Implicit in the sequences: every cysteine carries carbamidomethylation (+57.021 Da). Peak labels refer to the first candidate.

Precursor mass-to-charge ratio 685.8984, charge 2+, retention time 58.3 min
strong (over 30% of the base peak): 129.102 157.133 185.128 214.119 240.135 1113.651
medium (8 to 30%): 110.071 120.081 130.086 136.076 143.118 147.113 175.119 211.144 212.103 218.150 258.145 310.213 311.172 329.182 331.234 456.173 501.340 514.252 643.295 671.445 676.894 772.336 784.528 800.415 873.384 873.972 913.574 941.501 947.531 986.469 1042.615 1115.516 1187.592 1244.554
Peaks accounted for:
147.113: y1
218.150: y2
331.234: y3
501.340: y5
671.445: y7
784.528: y8
913.574: y9
1042.615: y10
1113.651: y11
258.145: b2
329.182: b3
941.501: b9
129.102: y1-H2O
130.086: y1-NH3
240.135: b2-H2O
311.172: b3-H2O
676.894: parent-H2O++
ID: EKAEELGLAVLAK [0.99]
Elemental formula: C61H107N15O20
Bond coverage: 10 of 12
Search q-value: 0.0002
Neutral mass: 1369.782 Da
Stretches of unproven order: E1-K2, G7-L8

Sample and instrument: For digestion, trypsin was used. Instrument: Orbitrap Exploris 480, HCD.